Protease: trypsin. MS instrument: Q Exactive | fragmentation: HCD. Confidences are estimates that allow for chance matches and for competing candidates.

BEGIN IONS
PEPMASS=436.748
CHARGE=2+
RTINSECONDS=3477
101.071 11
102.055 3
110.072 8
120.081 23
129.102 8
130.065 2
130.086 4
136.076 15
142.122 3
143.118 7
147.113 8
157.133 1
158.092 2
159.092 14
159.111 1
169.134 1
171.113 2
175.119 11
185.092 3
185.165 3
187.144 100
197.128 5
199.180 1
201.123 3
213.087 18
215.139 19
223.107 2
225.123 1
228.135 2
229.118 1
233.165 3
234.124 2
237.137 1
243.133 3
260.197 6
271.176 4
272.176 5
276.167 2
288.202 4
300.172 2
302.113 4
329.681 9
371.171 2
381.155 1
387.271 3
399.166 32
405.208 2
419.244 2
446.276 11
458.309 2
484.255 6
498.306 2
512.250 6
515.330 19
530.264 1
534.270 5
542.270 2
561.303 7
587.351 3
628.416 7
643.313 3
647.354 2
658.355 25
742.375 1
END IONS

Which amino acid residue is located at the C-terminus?
K, that is, lysine.

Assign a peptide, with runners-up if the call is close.
TLPDWLK (0.99)

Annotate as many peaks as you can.
147.113 [y1] | 260.197 [y2] | 446.276 [y3] | 561.303 [y4] | 658.355 [y5] | 329.681 [y5 2+] | 215.139 [b2] | 129.102 [y1-H2O] | 130.086 [y1-NH3] | 197.128 [b2-H2O] | 187.144 [a2] | 185.092 [int(PD-CO)] | 213.087 [int(PD)] | 272.176 [int(WL-CO)] | 300.172 [int(WL)] | 302.113 [int(DW)] | 399.166 [int(PDW)] | 512.250 [int(LPDW)] | 159.092 [immonium W]